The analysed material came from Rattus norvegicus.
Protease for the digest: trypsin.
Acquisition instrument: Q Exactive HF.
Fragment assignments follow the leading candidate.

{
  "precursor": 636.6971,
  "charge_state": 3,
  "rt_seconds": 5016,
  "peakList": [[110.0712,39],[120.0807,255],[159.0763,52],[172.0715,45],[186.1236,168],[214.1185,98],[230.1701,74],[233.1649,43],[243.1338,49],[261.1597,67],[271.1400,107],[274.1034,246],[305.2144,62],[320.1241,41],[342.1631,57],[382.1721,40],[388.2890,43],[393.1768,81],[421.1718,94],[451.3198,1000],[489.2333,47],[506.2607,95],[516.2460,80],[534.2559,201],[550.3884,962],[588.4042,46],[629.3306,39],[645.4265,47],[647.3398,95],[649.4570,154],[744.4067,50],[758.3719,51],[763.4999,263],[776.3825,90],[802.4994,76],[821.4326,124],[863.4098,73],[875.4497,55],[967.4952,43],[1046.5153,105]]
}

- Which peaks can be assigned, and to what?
  y1	451.3198
y2	550.3884
y3	649.4570
y4	763.4999
b2	159.0763
b3	274.1034
b4	421.1718
b5	534.2559
b6	647.3398
b7	776.3825
b8	875.4497
b10	1046.5153
b5-H2O	516.2460
b6-H2O	629.3306
b7-H2O	758.3719
a4	393.1768
a5	506.2607
int. NG	172.0715
int. VN-CO	186.1236
int. VN	214.1185
int. FL-CO	233.1649
int. IE	243.1338
int. FL	261.1597
int. VNG	271.1400
int. GDF	320.1241
Imm-F	120.0807
whole tag	305.2144

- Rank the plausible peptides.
  TGDFLIEVNGVNVVK[+304.2071] (secure, 99%)

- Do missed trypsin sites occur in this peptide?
  It has none.